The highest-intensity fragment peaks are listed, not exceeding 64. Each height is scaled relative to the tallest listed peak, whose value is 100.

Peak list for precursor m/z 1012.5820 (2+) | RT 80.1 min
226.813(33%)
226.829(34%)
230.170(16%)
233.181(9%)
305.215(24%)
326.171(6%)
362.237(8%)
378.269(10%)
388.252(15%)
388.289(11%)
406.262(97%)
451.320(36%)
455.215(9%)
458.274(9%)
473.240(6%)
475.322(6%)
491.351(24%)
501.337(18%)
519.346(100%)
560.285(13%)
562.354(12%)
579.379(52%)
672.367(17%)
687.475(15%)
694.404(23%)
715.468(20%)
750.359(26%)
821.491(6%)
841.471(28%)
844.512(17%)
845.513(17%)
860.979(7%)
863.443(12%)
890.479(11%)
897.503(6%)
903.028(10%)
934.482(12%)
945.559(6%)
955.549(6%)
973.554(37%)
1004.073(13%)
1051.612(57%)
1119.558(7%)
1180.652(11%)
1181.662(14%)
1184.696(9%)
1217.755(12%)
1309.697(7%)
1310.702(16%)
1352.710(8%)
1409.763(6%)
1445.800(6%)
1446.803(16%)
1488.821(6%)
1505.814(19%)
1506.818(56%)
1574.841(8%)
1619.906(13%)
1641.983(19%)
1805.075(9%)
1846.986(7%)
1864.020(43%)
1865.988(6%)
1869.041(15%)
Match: [TMTpro]-TLPVEEPLFDQK[TMTpro]
ID confidence: near certain, 99%
PTMs: a TMTpro tag on the N-terminus and a TMTpro tag on K12; Formula: C81[13C]14H152N16[15N]4O27; Mass error: +0.4 ppm; Protein: 3-methylcrotonoyl-CoA carboxylase beta subunit (mccB, Q6MHG5); Order not shown by the fragments: P3-V4, P7-L8
Peak assignments: 305.215 (tag ion), 326.171 (PVE internal), 378.269 (a1), 406.262 (b1), 451.320 (y1), 455.215 (PVEE internal), 473.240 (PLFD internal), 491.351 (a2), 501.337 (b2-H2O), 519.346 (b2), 562.354 (y2-NH3), 579.379 (y2), 687.475 (a4), 694.404 (y3), 715.468 (b4), 841.471 (y4), 844.512 (b5), 845.513 (b5 isotope), 945.559 (a6), 955.549 (b6-H2O), 973.554 (b6), 1004.073 (parent-NH3++), 1051.612 (y6), 1180.652 (y7), 1181.662 (y7 isotope), 1309.697 (y8), 1505.814 (y10)
Likely interfering peptide: [TMTpro]-DSENIAQGIYPVEVLK[TMTpro]PETVAR, charge 3, m/z 1012.90; its peaks: 672.367 (y6), 750.359 (b4), 863.443 (b5), 934.482 (b6), 1119.558 (b8), 1217.755 (y8), 1641.983 (y12)

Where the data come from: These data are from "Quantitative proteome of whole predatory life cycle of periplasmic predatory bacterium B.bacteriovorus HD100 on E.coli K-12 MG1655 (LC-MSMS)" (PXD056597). The sample was taken from Bdellovibrio bacteriovorus HD100. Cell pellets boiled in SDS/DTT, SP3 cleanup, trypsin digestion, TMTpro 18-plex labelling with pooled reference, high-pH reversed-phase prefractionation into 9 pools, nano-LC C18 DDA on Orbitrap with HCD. Sample details: strain: HD100 and K-12 MG1655; material: cell pellet; genotype: wild type; medium: Ca/HEPES buffer. The sample was digested using trypsin. The experiment used Orbitrap Fusion Lumos as its mass spectrometer.